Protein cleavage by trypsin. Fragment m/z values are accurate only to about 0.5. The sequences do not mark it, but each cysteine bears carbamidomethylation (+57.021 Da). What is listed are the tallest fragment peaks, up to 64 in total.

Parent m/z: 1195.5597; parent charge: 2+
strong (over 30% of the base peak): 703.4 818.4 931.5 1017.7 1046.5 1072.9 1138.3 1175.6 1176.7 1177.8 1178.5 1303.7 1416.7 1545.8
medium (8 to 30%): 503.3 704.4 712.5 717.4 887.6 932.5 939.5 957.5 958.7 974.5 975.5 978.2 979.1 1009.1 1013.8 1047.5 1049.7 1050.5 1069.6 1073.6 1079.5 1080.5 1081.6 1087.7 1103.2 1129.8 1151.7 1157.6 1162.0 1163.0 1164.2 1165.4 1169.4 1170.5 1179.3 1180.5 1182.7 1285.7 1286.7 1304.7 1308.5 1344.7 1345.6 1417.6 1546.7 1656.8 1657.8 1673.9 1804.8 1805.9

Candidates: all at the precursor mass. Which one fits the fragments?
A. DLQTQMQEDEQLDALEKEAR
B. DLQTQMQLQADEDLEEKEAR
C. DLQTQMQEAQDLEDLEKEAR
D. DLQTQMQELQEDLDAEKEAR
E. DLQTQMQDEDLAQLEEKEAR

Answer: D (DLQTQMQELQEDLDAEKEAR). b and y ions matched to peaks: 12 for A, 12 for B, 12 for C, 19 for D and 10 for E.

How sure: 99%
Labelled peaks: y19++ = 1138.3; y8 = 931.5; y6 = 703.4; y12 = 1416.7; y9 = 1046.5; y10 = 1175.6; y13 = 1545.8; y7 = 818.4; y11 = 1303.7; y17++ = 1017.7; y10 isotope = 1176.7; y12 isotope = 1417.6; y8 isotope = 932.5; y15 = 1804.8; y15 isotope = 1805.9; y14-NH3 = 1656.8; y13 isotope = 1546.7; y4 = 503.3; b8-NH3 = 957.5; y11 isotope = 1304.7; y14 = 1673.9; y9 isotope = 1047.5; b8 = 974.5; b11 = 1344.7; b9-H2O = 1069.6; b11 isotope = 1345.6; b6 = 717.4; y14-NH3 isotope = 1657.8; y6 isotope = 704.4